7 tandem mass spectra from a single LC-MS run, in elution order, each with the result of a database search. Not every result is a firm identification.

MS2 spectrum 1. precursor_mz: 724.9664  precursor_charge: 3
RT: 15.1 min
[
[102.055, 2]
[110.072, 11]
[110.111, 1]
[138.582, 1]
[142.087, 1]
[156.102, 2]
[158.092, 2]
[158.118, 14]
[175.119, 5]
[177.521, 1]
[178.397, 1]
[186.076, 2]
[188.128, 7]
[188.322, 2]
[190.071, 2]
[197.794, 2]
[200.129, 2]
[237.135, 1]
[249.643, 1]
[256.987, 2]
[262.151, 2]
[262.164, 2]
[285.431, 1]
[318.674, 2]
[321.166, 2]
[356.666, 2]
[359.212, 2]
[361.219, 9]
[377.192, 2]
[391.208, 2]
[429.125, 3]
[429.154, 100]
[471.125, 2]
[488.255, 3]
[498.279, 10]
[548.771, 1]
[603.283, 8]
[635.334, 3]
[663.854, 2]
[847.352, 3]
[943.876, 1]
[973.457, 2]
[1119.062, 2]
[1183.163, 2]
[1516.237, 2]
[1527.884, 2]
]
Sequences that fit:
1. (+229.16)-EEDEDESDEDDHHVSR at M+1 - 0.99
Peaks accounted for:
[
[102.055, 2] [imm E]
[110.072, 11] [imm H]
[110.111, 1] [?]
[138.582, 1] [?]
[142.087, 1] [?]
[156.102, 2] [?]
[158.092, 2] [y1-17]
[158.118, 14] [?]
[175.119, 5] [y1]
[177.521, 1] [?]
[178.397, 1] [?]
[186.076, 2] [?]
[188.128, 7] [?]
[188.322, 2] [?]
[190.071, 2] [?]
[197.794, 2] [?]
[200.129, 2] [?]
[237.135, 1] [?]
[249.643, 1] [y4^2]
[256.987, 2] [?]
[262.151, 2] [y2]
[262.164, 2] [?]
[285.431, 1] [?]
[318.674, 2] [?]
[321.166, 2] [?]
[356.666, 2] [?]
[359.212, 2] [b1]
[361.219, 9] [y3]
[377.192, 2] [?]
[391.208, 2] [?]
[429.125, 3] [?]
[429.154, 100] [?]
[471.125, 2] [?]
[488.255, 3] [b2]
[498.279, 10] [y4]
[548.771, 1] [?]
[603.283, 8] [b3]
[635.334, 3] [y5]
[663.854, 2] [?]
[847.352, 3] [b5]
[943.876, 1] [?]
[973.457, 2] [?]
[1119.062, 2] [?]
[1183.163, 2] [?]
[1516.237, 2] [?]
[1527.884, 2] [?]
]

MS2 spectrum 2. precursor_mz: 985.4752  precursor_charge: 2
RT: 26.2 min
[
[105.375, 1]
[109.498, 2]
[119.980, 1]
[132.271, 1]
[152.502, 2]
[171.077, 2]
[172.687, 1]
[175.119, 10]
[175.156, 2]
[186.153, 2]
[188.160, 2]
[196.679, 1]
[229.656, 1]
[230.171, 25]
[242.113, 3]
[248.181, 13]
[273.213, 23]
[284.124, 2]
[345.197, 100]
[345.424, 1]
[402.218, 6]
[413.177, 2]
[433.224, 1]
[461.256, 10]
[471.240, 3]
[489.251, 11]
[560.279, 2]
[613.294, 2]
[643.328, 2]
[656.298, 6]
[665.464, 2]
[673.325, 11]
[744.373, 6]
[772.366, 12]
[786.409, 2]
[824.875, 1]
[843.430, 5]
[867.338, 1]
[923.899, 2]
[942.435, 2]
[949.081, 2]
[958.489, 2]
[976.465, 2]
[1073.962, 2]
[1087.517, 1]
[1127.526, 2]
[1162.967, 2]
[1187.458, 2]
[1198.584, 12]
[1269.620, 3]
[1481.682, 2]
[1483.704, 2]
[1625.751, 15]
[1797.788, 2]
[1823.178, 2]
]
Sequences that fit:
1. (+229.16)-DGSPGEP(+15.99)GANGLP(+15.99)GAAGER - 0.75
2. none of these - 0.25
Peaks accounted for:
[
[105.375, 1] [?]
[109.498, 2] [?]
[119.980, 1] [?]
[132.271, 1] [?]
[152.502, 2] [?]
[171.077, 2] [internal-P(+15.99)G]
[172.687, 1] [?]
[175.119, 10] [y1]
[175.156, 2] [?]
[186.153, 2] [?]
[188.160, 2] [?]
[196.679, 1] [?]
[229.656, 1] [?]
[230.171, 25] [cleaved tag]
[242.113, 3] [internal-GSP]
[248.181, 13] [?]
[273.213, 23] [?]
[284.124, 2] [internal-PGE]
[345.197, 100] [b1]
[345.424, 1] [?]
[402.218, 6] [b2]
[413.177, 2] [internal-P(+15.99)GANG]
[433.224, 1] [?]
[461.256, 10] [a3]
[471.240, 3] [b3-18]
[489.251, 11] [b3]
[560.279, 2] [y6]
[613.294, 2] [?]
[643.328, 2] [b5]
[656.298, 6] [y7-17]
[665.464, 2] [?]
[673.325, 11] [y7]
[744.373, 6] [a6]
[772.366, 12] [b6]
[786.409, 2] [y8]
[824.875, 1] [?]
[843.430, 5] [y9]
[867.338, 1] [?]
[923.899, 2] [?]
[942.435, 2] [b8]
[949.081, 2] [?]
[958.489, 2] [?]
[976.465, 2] [parent-18^2]
[1073.962, 2] [?]
[1087.517, 1] [?]
[1127.526, 2] [b10]
[1162.967, 2] [?]
[1187.458, 2] [?]
[1198.584, 12] [y13]
[1269.620, 3] [?]
[1481.682, 2] [y16]
[1483.704, 2] [?]
[1625.751, 15] [y18]
[1797.788, 2] [?]
[1823.178, 2] [?]
]

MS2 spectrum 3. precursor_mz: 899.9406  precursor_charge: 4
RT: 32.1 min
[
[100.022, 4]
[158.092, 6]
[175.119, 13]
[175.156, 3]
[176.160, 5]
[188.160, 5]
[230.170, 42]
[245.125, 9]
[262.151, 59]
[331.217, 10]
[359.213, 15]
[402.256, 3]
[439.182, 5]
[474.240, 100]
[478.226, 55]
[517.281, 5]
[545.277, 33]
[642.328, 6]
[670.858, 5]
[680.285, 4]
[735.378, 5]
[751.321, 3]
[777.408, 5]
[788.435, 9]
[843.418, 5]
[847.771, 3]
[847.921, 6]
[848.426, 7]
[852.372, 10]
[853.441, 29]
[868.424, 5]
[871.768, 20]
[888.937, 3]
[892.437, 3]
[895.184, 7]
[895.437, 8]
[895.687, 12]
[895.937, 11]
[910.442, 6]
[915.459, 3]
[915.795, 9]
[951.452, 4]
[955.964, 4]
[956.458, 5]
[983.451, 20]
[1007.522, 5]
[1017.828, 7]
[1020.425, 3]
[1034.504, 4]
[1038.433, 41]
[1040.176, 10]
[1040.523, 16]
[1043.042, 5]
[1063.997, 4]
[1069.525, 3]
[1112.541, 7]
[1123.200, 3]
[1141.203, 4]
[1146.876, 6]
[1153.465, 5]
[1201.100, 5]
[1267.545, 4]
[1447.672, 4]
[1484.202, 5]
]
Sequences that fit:
1. (+229.16)-EDAPPEDK(+229.16)ESESEAK(+229.16)LDGETASDSESR at M+1 - 0.99
Peaks accounted for:
[
[100.022, 4] [?]
[158.092, 6] [y1-17]
[175.119, 13] [y1]
[175.156, 3] [?]
[176.160, 5] [?]
[188.160, 5] [?]
[230.170, 42] [cleaved tag]
[245.125, 9] [y2-17]
[262.151, 59] [y2]
[331.217, 10] [a1]
[359.213, 15] [b1]
[402.256, 3] [?]
[439.182, 5] [internal-PPED]
[474.240, 100] [b2]
[478.226, 55] [y4]
[517.281, 5] [a3]
[545.277, 33] [b3]
[642.328, 6] [b4]
[670.858, 5] [b8^2]
[680.285, 4] [y6]
[735.378, 5] [b9^2]
[751.321, 3] [y7]
[777.408, 5] [b15^3]
[788.435, 9] [?]
[843.418, 5] [b11^2]
[847.771, 3] [?]
[847.921, 6] [y14^2]
[848.426, 7] [y14^2 M+1]
[852.372, 10] [y8]
[853.441, 29] [b17^3]
[868.424, 5] [b6]
[871.768, 20] [y20^3]
[888.937, 3] [?]
[892.437, 3] [?]
[895.184, 7] [parent-18^4]
[895.437, 8] [parent-17^4]
[895.687, 12] [parent-17^4 M+1]
[895.937, 11] [parent-17^4 M+2]
[910.442, 6] [?]
[915.459, 3] [b19^3]
[915.795, 9] [b19^3 M+1]
[951.452, 4] [b13^2]
[955.964, 4] [y16^2]
[956.458, 5] [y16^2 M+1]
[983.451, 20] [b7]
[1007.522, 5] [?]
[1017.828, 7] [y24^3]
[1020.425, 3] [y10-18]
[1034.504, 4] [?]
[1038.433, 41] [y10]
[1040.176, 10] [b23^3]
[1040.523, 16] [?]
[1043.042, 5] [?]
[1063.997, 4] [y18^2]
[1069.525, 3] [?]
[1112.541, 7] [?]
[1123.200, 3] [?]
[1141.203, 4] [b26^3]
[1146.876, 6] [?]
[1153.465, 5] [y11]
[1201.100, 5] [?]
[1267.545, 4] [?]
[1447.672, 4] [?]
[1484.202, 5] [?]
]

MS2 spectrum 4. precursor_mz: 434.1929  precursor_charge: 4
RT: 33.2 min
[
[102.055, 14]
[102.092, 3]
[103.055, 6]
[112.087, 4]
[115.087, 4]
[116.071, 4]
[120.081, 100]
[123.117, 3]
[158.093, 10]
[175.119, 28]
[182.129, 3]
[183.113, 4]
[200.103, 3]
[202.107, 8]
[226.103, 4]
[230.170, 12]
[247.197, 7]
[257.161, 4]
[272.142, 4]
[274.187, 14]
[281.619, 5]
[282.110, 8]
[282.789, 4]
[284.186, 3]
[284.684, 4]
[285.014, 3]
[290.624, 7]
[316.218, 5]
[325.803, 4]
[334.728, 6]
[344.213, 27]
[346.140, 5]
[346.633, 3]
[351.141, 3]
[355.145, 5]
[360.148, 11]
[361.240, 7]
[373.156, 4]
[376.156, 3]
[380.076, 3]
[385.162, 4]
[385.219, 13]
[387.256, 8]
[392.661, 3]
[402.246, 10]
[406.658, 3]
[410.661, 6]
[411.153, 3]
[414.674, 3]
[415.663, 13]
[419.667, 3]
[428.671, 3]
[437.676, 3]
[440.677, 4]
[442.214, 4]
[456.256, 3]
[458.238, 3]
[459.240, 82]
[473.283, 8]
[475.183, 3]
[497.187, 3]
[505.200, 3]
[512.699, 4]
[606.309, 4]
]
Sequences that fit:
1. (+229.16)-NDFTEEEEAQVR plus a calcium ion in place of two protons (+37.947 Da), site not determined - 0.90
Peaks accounted for:
[
[102.055, 14] [imm E]
[102.092, 3] [?]
[103.055, 6] [?]
[112.087, 4] [imm R-17]
[115.087, 4] [?]
[116.071, 4] [?]
[120.081, 100] [imm F]
[123.117, 3] [?]
[158.093, 10] [y1-17]
[175.119, 28] [y1]
[182.129, 3] [?]
[183.113, 4] [?]
[200.103, 3] [internal-AQ]
[202.107, 8] [?]
[226.103, 4] [?]
[230.170, 12] [cleaved tag]
[247.197, 7] [?]
[257.161, 4] [y2-17]
[272.142, 4] [?]
[274.187, 14] [y2]
[281.619, 5] [?]
[282.110, 8] [?]
[282.789, 4] [?]
[284.186, 3] [?]
[284.684, 4] [?]
[285.014, 3] [?]
[290.624, 7] [?]
[316.218, 5] [a1]
[325.803, 4] [?]
[334.728, 6] [?]
[344.213, 27] [b1]
[346.140, 5] [?]
[346.633, 3] [?]
[351.141, 3] [?]
[355.145, 5] [?]
[360.148, 11] [?]
[361.240, 7] [?]
[373.156, 4] [?]
[376.156, 3] [y6-18^2]
[380.076, 3] [?]
[385.162, 4] [y6^2]
[385.219, 13] [y3-17]
[387.256, 8] [?]
[392.661, 3] [?]
[402.246, 10] [y3]
[406.658, 3] [?]
[410.661, 6] [?]
[411.153, 3] [?]
[414.674, 3] [?]
[415.663, 13] [?]
[419.667, 3] [?]
[428.671, 3] [?]
[437.676, 3] [?]
[440.677, 4] [y7-18^2]
[442.214, 4] [b2-17]
[456.256, 3] [y4-17]
[458.238, 3] [?]
[459.240, 82] [b2]
[473.283, 8] [y4]
[475.183, 3] [?]
[497.187, 3] [?]
[505.200, 3] [y8-18^2]
[512.699, 4] [?]
[606.309, 4] [b3]
]

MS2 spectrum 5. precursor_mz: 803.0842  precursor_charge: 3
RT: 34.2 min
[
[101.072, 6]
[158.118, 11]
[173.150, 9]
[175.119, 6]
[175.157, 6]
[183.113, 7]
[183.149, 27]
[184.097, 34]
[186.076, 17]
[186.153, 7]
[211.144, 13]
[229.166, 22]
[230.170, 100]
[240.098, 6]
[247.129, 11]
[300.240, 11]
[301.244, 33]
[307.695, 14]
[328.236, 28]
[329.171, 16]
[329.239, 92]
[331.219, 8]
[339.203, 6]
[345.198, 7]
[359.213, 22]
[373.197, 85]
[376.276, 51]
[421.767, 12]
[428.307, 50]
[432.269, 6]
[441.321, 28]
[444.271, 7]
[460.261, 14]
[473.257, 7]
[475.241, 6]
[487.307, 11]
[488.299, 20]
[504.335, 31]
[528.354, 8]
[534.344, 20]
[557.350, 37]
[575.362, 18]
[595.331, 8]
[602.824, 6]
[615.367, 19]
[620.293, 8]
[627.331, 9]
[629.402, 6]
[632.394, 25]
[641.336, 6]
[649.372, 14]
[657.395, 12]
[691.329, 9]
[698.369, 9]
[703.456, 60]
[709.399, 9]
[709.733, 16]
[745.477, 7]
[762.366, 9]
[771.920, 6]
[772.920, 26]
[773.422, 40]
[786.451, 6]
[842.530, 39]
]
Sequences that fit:
1. (+229.16)-DQM(+15.99)AATEQDK(+100.02)TPLQQK(+229.16) at M+1 - 0.90
Peaks accounted for:
[
[101.072, 6] [imm Q]
[158.118, 11] [?]
[173.150, 9] [?]
[175.119, 6] [?]
[175.157, 6] [?]
[183.113, 7] [?]
[183.149, 27] [?]
[184.097, 34] [?]
[186.076, 17] [?]
[186.153, 7] [?]
[211.144, 13] [?]
[229.166, 22] [?]
[230.170, 100] [cleaved tag]
[240.098, 6] [?]
[247.129, 11] [?]
[300.240, 11] [?]
[301.244, 33] [?]
[307.695, 14] [?]
[328.236, 28] [?]
[329.171, 16] [?]
[329.239, 92] [?]
[331.219, 8] [?]
[339.203, 6] [?]
[345.198, 7] [b1]
[359.213, 22] [?]
[373.197, 85] [?]
[376.276, 51] [y1]
[421.767, 12] [y5^2]
[428.307, 50] [?]
[432.269, 6] [?]
[441.321, 28] [?]
[444.271, 7] [?]
[460.261, 14] [?]
[473.257, 7] [b2]
[475.241, 6] [?]
[487.307, 11] [y2-17]
[488.299, 20] [?]
[504.335, 31] [y2]
[528.354, 8] [?]
[534.344, 20] [?]
[557.350, 37] [?]
[575.362, 18] [?]
[595.331, 8] [?]
[602.824, 6] [?]
[615.367, 19] [y3-17]
[620.293, 8] [b3]
[627.331, 9] [b4-64]
[629.402, 6] [?]
[632.394, 25] [y3]
[641.336, 6] [?]
[649.372, 14] [?]
[657.395, 12] [?]
[691.329, 9] [b4]
[698.369, 9] [b5-64]
[703.456, 60] [?]
[709.399, 9] [?]
[709.733, 16] [?]
[745.477, 7] [y4]
[762.366, 9] [b5]
[771.920, 6] [?]
[772.920, 26] [?]
[773.422, 40] [?]
[786.451, 6] [?]
[842.530, 39] [y5]
]

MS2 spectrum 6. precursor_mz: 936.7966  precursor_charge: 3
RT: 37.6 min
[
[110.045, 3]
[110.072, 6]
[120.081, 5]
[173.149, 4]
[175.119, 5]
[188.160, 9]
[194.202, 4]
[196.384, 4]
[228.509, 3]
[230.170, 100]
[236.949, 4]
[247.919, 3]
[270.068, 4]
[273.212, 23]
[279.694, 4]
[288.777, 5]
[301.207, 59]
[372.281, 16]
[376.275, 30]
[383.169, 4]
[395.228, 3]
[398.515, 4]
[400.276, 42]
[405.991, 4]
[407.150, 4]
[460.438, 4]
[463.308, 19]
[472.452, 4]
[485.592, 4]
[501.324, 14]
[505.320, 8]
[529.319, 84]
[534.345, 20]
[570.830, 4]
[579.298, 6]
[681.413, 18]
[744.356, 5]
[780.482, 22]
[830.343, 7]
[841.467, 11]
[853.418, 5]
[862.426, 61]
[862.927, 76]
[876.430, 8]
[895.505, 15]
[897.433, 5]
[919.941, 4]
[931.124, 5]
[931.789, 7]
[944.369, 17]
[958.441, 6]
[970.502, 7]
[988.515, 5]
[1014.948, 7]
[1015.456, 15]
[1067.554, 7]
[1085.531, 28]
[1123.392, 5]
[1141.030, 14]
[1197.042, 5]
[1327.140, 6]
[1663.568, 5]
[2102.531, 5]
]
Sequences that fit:
1. (+229.16)-AVEPSQEN(+0.98)GAREENGDDVFASK(+229.16) - 0.99
Peaks accounted for:
[
[110.045, 3] [?]
[110.072, 6] [?]
[120.081, 5] [imm F]
[173.149, 4] [?]
[175.119, 5] [?]
[188.160, 9] [?]
[194.202, 4] [?]
[196.384, 4] [?]
[228.509, 3] [?]
[230.170, 100] [cleaved tag]
[236.949, 4] [?]
[247.919, 3] [?]
[270.068, 4] [?]
[273.212, 23] [a1]
[279.694, 4] [?]
[288.777, 5] [?]
[301.207, 59] [b1]
[372.281, 16] [a2]
[376.275, 30] [y1]
[383.169, 4] [?]
[395.228, 3] [?]
[398.515, 4] [?]
[400.276, 42] [b2]
[405.991, 4] [?]
[407.150, 4] [?]
[460.438, 4] [?]
[463.308, 19] [y2]
[472.452, 4] [?]
[485.592, 4] [?]
[501.324, 14] [a3]
[505.320, 8] [?]
[529.319, 84] [b3]
[534.345, 20] [y3]
[570.830, 4] [?]
[579.298, 6] [?]
[681.413, 18] [y4]
[744.356, 5] [?]
[780.482, 22] [y5]
[830.343, 7] [?]
[841.467, 11] [b6]
[853.418, 5] [y14-18^2]
[862.426, 61] [y14^2]
[862.927, 76] [y14^2 M+1]
[876.430, 8] [?]
[895.505, 15] [y6]
[897.433, 5] [?]
[919.941, 4] [y15^2]
[931.124, 5] [parent-17^3]
[931.789, 7] [?]
[944.369, 17] [?]
[958.441, 6] [?]
[970.502, 7] [b7]
[988.515, 5] [?]
[1014.948, 7] [b17^2]
[1015.456, 15] [b17^2 M+1]
[1067.554, 7] [y8]
[1085.531, 28] [b8]
[1123.392, 5] [?]
[1141.030, 14] [?]
[1197.042, 5] [?]
[1327.140, 6] [?]
[1663.568, 5] [?]
[2102.531, 5] [?]
]

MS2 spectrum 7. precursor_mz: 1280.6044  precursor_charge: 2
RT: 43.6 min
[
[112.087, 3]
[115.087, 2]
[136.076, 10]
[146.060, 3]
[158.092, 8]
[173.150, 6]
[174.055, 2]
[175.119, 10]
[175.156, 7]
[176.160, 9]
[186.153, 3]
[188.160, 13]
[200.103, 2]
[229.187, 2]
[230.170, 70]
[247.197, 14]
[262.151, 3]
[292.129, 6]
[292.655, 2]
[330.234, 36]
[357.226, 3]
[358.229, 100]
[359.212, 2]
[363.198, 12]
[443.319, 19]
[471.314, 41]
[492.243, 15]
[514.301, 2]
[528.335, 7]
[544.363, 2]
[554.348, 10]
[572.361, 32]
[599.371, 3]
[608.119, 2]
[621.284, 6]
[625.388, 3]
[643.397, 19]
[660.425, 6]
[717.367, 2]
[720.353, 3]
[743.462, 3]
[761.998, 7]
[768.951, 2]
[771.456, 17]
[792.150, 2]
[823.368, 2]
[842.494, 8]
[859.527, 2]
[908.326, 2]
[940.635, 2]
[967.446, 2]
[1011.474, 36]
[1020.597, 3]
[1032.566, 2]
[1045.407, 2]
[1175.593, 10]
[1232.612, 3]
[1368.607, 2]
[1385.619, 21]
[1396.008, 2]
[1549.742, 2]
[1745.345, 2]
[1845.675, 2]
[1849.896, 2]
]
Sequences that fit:
1. (+229.16)-QITAQAW(+31.99)DGTTDYQVEETSR - 0.90
Peaks accounted for:
[
[112.087, 3] [imm R-17]
[115.087, 2] [?]
[136.076, 10] [imm Y]
[146.060, 3] [?]
[158.092, 8] [y1-17]
[173.150, 6] [?]
[174.055, 2] [?]
[175.119, 10] [y1]
[175.156, 7] [?]
[176.160, 9] [?]
[186.153, 3] [?]
[188.160, 13] [?]
[200.103, 2] [internal-AQ]
[229.187, 2] [?]
[230.170, 70] [cleaved tag]
[247.197, 14] [?]
[262.151, 3] [y2]
[292.129, 6] [internal-YQ]
[292.655, 2] [?]
[330.234, 36] [a1]
[357.226, 3] [?]
[358.229, 100] [b1]
[359.212, 2] [?]
[363.198, 12] [y3]
[443.319, 19] [a2]
[471.314, 41] [b2]
[492.243, 15] [y4]
[514.301, 2] [?]
[528.335, 7] [?]
[544.363, 2] [a3]
[554.348, 10] [b3-18]
[572.361, 32] [b3]
[599.371, 3] [?]
[608.119, 2] [?]
[621.284, 6] [y5]
[625.388, 3] [b4-18]
[643.397, 19] [b4]
[660.425, 6] [?]
[717.367, 2] [?]
[720.353, 3] [y6]
[743.462, 3] [a5]
[761.998, 7] [?]
[768.951, 2] [?]
[771.456, 17] [b5]
[792.150, 2] [?]
[823.368, 2] [?]
[842.494, 8] [b6]
[859.527, 2] [?]
[908.326, 2] [?]
[940.635, 2] [?]
[967.446, 2] [?]
[1011.474, 36] [y8]
[1020.597, 3] [?]
[1032.566, 2] [?]
[1045.407, 2] [?]
[1175.593, 10] [b8]
[1232.612, 3] [b9]
[1368.607, 2] [?]
[1385.619, 21] [y12]
[1396.008, 2] [?]
[1549.742, 2] [b12]
[1745.345, 2] [?]
[1845.675, 2] [?]
[1849.896, 2] [?]
]

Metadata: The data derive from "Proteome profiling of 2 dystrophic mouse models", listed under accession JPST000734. Organism(s): Mus musculus. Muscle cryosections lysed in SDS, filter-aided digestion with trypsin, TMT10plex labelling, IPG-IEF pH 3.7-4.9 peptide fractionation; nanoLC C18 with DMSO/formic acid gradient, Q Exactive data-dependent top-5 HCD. The sample: strain: C57BL/6 background; material: tibialis anterior muscle; health: mixed: healthy and Duchenne muscular dystrophy models; multiplexed genotypes: wild type, mdx, mdx52 (3 mice each); fraction: IEF fraction 08. The digesting enzyme was trypsin. Fragmentation was carried out by HCD, with Q Exactive as the instrument.